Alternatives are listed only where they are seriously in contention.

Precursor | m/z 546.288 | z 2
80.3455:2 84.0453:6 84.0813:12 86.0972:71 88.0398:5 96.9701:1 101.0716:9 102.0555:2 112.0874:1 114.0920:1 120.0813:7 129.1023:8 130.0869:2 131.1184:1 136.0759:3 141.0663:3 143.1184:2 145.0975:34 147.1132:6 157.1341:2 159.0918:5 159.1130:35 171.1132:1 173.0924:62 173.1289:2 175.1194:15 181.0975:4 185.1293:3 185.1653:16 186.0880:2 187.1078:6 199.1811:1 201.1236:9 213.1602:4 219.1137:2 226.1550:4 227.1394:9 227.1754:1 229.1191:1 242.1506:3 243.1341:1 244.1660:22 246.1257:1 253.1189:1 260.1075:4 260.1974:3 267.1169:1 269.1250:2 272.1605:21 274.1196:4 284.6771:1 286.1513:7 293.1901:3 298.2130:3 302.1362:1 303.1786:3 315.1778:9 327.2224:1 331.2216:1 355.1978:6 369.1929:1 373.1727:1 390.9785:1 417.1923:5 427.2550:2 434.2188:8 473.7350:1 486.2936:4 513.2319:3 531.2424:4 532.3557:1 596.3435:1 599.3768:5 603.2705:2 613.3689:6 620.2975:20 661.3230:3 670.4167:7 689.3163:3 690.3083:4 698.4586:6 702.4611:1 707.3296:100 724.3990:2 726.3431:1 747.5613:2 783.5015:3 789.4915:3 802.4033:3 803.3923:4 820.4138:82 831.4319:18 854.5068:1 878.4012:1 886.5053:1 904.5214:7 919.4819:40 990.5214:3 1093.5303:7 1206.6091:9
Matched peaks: y1 = 175.1194 | y2 = 303.1786 | y3 = 434.2188 | y4 = 620.2975 | y5 = 707.3296 | y6 = 820.4138 | y7 = 919.4819 | y8 = 990.5214 | b2 = 173.0924 | b3 = 272.1605 | y2-NH3 = 286.1513 | y3-NH3 = 417.1923 | y4-NH3 = 603.2705 | y4-NH3++ = 302.1362 | y5-H2O = 689.3163 | y5-NH3 = 690.3083 | y6-H2O = 802.4033 | y6-NH3 = 803.3923 | a2 = 145.0975 | a3 = 244.1660 | internal-AV-CO = 143.1184 | internal-AV = 171.1132 | internal-IS-CO = 173.1289 | internal-VI-CO = 185.1653 | internal-IS = 201.1236 | internal-VI = 213.1602 | internal-SW-CO = 246.1257 | internal-MQ = 260.1075 | internal-SW = 274.1196 | immonium Q-NH3 = 84.0453 | immonium L/I = 86.0972 | immonium Q = 101.0716 | immonium R-NH3 = 112.0874 | immonium W = 159.0918
Proposed peptide: TAVISWMQR [99%]
PTMs: none; Intensity explained: 68%; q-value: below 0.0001; Observed mass: 1090.561 Da
Probably co-isolated: KKNEILQLAILEPK (3+, m/z 546.34): y1 = 147.1132 | y4 = 486.2936 | y5 = 599.3768 | b5 = 613.3689 | y6 = 670.4167 | y7 = 783.5015 | b7 = 854.5068

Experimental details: Sample details: organism: Treponema phagedenis; material: cell pellet. The peptides come from proteins digested with trypsin. The peptides were measured on Q Exactive.